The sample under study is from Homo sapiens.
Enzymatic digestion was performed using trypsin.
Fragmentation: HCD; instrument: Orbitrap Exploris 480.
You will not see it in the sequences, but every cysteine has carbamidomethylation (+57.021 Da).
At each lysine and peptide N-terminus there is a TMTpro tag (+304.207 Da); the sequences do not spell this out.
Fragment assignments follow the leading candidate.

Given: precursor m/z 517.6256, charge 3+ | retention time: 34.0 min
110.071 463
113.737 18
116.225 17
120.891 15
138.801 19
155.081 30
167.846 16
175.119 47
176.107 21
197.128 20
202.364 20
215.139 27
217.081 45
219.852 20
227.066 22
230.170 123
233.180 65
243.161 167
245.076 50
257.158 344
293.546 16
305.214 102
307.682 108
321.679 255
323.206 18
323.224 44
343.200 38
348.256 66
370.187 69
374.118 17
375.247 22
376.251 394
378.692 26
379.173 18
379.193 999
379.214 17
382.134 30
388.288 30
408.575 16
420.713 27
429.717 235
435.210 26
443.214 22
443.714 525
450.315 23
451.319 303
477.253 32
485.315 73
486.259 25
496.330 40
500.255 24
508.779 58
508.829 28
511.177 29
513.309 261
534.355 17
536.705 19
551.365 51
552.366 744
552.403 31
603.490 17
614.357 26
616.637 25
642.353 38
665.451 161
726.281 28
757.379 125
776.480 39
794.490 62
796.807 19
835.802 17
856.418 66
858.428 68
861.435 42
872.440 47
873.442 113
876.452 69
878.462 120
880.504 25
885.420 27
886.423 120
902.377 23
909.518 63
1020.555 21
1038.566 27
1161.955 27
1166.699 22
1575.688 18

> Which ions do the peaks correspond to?
110.071  immonium H
197.128  int(IT-H2O)
215.139  int(IT)
217.081  int(EN[Deamidated]-CO)
227.066  int(EN[Deamidated]-H2O)
245.076  int(EN[Deamidated])
257.158  b_2 2+
305.214  whole tag
321.679  b_3 2+
348.256  a_1
370.187  b_4-H2O 2+
374.118  int(EN[Deamidated]E)
376.251  b_1
379.193  b_4 2+
382.134  int(HEN[Deamidated])
443.714  b_5 2+
451.319  y_1
485.315  a_2
500.255  b_6 2+
511.177  int(HEN[Deamidated]E)
513.309  b_2
534.355  y_2-H2O
552.366  y_2
614.357  a_3
642.353  b_3
665.451  y_3
757.379  b_4
776.480  y_4-H2O
794.490  y_4
858.428  a_5
886.423  b_5
909.518  y_5
1020.555  y_6-H2O
1038.566  y_6

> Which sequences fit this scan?
* AHEN[Deamidated]EITK, probability 99%

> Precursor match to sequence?
Theoretical m/z 517.6272; mass error -3.1 ppm.

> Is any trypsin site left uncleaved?
None were missed.

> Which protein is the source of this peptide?
Decorin (DCN, P07585), residues 157 to 164.